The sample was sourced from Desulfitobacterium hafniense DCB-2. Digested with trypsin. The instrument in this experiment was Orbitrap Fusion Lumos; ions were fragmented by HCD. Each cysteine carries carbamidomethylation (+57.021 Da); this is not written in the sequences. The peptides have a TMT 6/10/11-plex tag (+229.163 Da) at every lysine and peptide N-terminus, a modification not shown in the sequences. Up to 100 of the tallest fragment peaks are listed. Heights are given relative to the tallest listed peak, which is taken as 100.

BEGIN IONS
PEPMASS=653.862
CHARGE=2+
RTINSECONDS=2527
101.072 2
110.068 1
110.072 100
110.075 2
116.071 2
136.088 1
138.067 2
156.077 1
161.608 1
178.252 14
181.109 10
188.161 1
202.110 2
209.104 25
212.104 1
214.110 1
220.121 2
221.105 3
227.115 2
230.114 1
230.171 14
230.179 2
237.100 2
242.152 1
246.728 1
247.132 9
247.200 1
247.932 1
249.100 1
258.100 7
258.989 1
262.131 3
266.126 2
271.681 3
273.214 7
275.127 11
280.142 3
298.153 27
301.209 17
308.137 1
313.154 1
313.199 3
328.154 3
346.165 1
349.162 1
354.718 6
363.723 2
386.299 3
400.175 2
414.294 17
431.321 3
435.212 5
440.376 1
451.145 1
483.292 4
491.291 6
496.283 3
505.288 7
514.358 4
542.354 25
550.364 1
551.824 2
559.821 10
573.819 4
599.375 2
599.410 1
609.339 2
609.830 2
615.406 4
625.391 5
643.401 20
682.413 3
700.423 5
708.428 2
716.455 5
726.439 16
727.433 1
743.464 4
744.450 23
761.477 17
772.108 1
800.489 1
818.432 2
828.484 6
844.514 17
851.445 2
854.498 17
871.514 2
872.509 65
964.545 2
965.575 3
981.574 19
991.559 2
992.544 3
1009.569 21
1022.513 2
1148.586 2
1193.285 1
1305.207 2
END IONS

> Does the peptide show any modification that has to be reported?
No, none to report.

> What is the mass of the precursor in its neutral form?
Mass (neutral) 1305.709 Da, computed as (m/z − 1.00728) × 2.

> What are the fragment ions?
298.153 (y3 +HAA); 435.212 (y4 +H); 301.209 (b1 +A); 414.294 (b2 +L); 542.354 (b3 +Q); 643.401 (b4 +T); 744.450 (b5 +T); 872.509 (b6 +Q); 1009.569 (b7 +H); 505.288 (b7²⁺); 573.819 (b8²⁺ +H); 609.339 (b9²⁺ +A); 280.142 (y3-H2O); 625.391 (b4-H2O); 726.439 (b5-H2O); 854.498 (b6-H2O); 991.559 (b7-H2O); 992.544 (b7-NH3); 496.283 (b7-H2O²⁺); 273.214 (a1); 386.299 (a2); 514.358 (a3); 615.406 (a4); 716.455 (a5); 844.514 (a6); 981.574 (a7); 181.109 (int(HA-CO)); 209.104 (int(HA)); 212.104 (int(QT-H2O)); 230.114 (int(QT)); 242.152 (int(LQ)); 247.132 (int(HH-CO)); 266.126 (int(QH)); 275.127 (int(HH)); 346.165 (int(HHA)); 101.072 (immonium Q); 110.072 (immonium H); 230.171 (tag ion)

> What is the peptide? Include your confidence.
ALQTTQHHAA (0.99)

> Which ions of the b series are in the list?
b1, b2, b3, b4, b5, b6, b7, b8 and b9.

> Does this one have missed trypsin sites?
Missed sites: 0.

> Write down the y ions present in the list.
y3 and y4.